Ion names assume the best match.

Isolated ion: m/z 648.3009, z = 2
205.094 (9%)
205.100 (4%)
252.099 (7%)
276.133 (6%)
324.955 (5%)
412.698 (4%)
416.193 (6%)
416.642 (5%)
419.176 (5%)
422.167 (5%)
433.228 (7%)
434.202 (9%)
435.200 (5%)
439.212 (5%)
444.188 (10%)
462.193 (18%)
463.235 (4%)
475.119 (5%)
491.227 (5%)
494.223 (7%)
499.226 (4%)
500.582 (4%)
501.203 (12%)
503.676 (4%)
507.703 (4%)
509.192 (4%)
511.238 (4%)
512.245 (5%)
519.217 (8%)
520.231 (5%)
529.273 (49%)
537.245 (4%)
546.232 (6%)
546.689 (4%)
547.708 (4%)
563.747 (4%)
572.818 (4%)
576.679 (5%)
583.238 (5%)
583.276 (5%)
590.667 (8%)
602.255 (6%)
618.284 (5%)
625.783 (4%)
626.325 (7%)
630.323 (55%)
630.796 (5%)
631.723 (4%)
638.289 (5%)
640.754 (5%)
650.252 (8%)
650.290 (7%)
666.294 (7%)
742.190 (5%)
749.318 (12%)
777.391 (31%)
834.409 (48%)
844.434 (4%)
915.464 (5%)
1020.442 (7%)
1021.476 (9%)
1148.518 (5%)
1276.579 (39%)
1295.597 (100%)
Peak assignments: 1295.60 is prec, 630.32 is y5, 529.27 is y4, 834.41 is y7, 777.39 is y6, 462.19 is b5, 749.32 is b8-H2O, 501.20 is b6-H2O, 444.19 is b5-H2O, 434.20 is a5, 519.22 is b6, 666.29 is b7, 276.13 is b3, 491.23 is a6, 512.25 is y4-NH3, 1148.52 is y11, 638.29 is a7, 537.25 is y10-H2O++, 205.10 is b2
Interpretation: FGAGEGFTPEQR
Confidence in the match: confident, 99%
Modified residues: none
Calculated monoisotopic mass: 1294.5942 Da
Intensity explained: 59%
Bonds covered: 7 of 11
Protein: Signal peptide peptidase A (sppA, A0A0H3C8B4)
Location: 442-453
Protein's organism: Caulobacter vibrioides
Order not fixed by the main ion series: G4-E5, P9-R12

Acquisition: Organism: Caulobacter vibrioides NA1000. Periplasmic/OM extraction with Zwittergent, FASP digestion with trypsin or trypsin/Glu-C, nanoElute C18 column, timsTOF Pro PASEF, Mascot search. The sample: strain: NA1000; medium: PYE. The sample was digested using trypsin. Acquired on timsTOF Pro.